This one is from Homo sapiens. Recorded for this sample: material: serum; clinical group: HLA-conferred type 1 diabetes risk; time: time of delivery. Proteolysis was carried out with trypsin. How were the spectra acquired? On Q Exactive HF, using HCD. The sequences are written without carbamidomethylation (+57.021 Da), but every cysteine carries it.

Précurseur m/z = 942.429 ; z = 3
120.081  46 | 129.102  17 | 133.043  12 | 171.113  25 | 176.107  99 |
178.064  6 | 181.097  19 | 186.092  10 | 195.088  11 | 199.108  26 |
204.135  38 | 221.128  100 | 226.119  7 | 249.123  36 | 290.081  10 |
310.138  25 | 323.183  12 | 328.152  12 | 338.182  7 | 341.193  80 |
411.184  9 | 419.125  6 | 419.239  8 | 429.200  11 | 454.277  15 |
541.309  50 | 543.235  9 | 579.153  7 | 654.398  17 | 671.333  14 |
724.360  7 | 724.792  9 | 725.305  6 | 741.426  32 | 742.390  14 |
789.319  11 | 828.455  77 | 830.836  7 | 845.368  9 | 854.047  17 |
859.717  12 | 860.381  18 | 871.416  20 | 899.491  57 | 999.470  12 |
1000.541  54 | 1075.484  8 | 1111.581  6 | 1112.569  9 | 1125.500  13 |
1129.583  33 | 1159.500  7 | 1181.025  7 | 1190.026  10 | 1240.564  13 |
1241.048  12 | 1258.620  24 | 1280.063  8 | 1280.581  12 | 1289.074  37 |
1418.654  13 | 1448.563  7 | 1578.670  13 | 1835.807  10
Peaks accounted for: 221.128 = a2+; 341.193 = y3+; 828.455 = y8+; 899.491 = y9+; 1000.541 = y10+; 541.309 = y5+; 120.081 = imm. F; 204.135 = y2+; 1289.074 = y23++; 249.123 = b2+; 1129.583 = y11+; 741.426 = y7+; 199.108 = internal TP; 310.138 = internal PTE-H2O; 171.113 = internal TP-CO; 1258.620 = y12+; 181.097 = internal TP-H2O; 129.102 = y1-H2O+; 654.398 = y6+; 454.277 = y4+; 671.333 = internal PTETNK; 1125.500 = y20++; 1418.654 = y13+; 1578.670 = y14+; 1240.564 = y22++; 859.717 = y23+++; 1280.581 = y23-NH3++; 133.043 = imm. C(cam); 328.152 = internal PTE; 323.183 = y3-H2O+; 195.088 = internal HG; 429.200 = internal TPTE; 290.081 = internal CE; 1190.026 = y21++; 1835.807 = y16+; 845.368 = y15-NH3++; 1112.569 = y11-NH3+; 1280.063 = y23-H2O++; 579.153 = internal CCEE; 338.182 = internal SLH; 1181.025 = y21-H2O++; 1111.581 = y11-H2O+; 419.125 = internal CEE
Putative peptide: FTPTETNKAEQCCEETASSISLHGK
Posterior probability: 99%
Molecular formula: C116H185N33O45S2
Theoretical neutral mass: 2824.2644 Da
Intensity explained: 77%
Protein: Complement component C9 (C9, P02748)
Taxon: Homo sapiens
Stretches of unproven order: F1-T2, T6-A9, E10-Q11, G24-K25